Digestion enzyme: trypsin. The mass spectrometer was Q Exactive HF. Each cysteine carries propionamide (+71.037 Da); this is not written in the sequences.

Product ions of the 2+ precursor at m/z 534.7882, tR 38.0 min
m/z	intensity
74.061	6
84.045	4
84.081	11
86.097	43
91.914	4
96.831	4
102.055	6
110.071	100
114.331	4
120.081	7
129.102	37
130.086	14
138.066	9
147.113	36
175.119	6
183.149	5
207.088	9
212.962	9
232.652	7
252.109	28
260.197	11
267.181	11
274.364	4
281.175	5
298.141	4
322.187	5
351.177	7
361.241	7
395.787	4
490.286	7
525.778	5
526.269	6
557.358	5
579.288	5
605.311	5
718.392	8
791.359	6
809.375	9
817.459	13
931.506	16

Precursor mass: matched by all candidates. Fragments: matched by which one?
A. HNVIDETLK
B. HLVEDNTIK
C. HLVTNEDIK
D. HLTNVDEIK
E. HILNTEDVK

Candidate A.

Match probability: 99%
Marked peaks:
imm(T) 74.061
imm(E-H2O) 84.045
imm(K-NH3) 84.081
imm(L/I) 86.097
imm(E) 102.055
imm(H) 110.071
y1-H2O 129.102
y1-NH3 130.086
y1 147.113
b2 252.109
y2 260.197
b3 351.177
y3 361.241
y4 490.286
precursor-H2O++ 525.778
precursor-NH3++ 526.269
b5 579.288
y5 605.311
y6 718.392
b7-H2O 791.359
b7 809.375
y7 817.459
y8 931.506